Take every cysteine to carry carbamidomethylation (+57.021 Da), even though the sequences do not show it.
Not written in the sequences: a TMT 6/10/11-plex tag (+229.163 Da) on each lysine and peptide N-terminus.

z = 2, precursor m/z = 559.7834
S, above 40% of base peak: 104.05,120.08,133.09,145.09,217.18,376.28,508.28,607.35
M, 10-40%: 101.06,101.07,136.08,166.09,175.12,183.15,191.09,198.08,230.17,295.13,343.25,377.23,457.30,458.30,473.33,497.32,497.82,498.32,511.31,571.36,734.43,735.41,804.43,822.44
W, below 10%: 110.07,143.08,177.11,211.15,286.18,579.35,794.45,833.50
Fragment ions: 101.07: Q immonium, 104.05: M immonium, 120.08: F immonium, 166.09: y1, 230.17: intact tag, 377.23: b1, 508.28: b2, 579.35: a3, 607.35: b3, 735.41: b4, 794.45: a5, 804.43: b5-18, 822.44: b5
Best hit: FMVQSMF (confident)
Modifications: only the fixed ones
Source protein: Vesicle-associated membrane protein-associated protein B (Vapb, Q9Z269)
Location: 88-94
Precursor neutral mass: 1117.552 Da
Termini: one end was not made by the enzyme
Order taken from the database: none

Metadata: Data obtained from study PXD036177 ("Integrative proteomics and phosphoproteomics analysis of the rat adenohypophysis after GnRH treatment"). Source organism: Rattus norvegicus. The sample: material: adenohypophysis; multiplexed conditions: negative control and GnRH (gonadorelin) treated. The digestion used trypsin. How were the spectra acquired? On Q Exactive HF, using HCD.